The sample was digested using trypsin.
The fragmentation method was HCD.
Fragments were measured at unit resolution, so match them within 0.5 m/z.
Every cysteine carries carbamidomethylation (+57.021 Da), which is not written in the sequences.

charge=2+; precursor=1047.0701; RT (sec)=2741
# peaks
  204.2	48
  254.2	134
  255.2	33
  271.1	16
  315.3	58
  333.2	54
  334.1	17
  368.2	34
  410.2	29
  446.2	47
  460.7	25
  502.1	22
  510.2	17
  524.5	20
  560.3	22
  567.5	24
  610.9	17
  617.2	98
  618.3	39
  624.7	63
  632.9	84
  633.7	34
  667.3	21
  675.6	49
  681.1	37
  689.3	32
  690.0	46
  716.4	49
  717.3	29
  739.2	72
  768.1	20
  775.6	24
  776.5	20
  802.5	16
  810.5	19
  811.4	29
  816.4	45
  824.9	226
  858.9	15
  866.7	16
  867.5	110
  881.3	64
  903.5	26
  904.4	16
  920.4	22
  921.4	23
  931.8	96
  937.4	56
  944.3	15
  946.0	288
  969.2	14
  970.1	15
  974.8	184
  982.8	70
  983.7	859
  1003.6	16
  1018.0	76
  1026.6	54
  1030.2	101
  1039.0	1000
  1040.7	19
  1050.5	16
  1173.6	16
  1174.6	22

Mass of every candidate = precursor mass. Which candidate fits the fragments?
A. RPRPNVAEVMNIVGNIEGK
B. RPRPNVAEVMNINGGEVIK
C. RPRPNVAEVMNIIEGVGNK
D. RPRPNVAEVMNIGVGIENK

A.

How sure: 99%
Explained peaks: 204.2 y2, 254.2 b2, 315.3 y3-H2O, 333.2 y3, 410.2 b3, 446.2 y4, 560.3 y5, 617.2 y6, 618.3 y6 iso1, 632.9 b11++, 716.4 y7, 717.3 y7 iso1, 903.5 b8-NH3, 904.4 b8-NH3 iso1, 920.4 b8, 946.0 b17++, 1039.0 prec-NH3++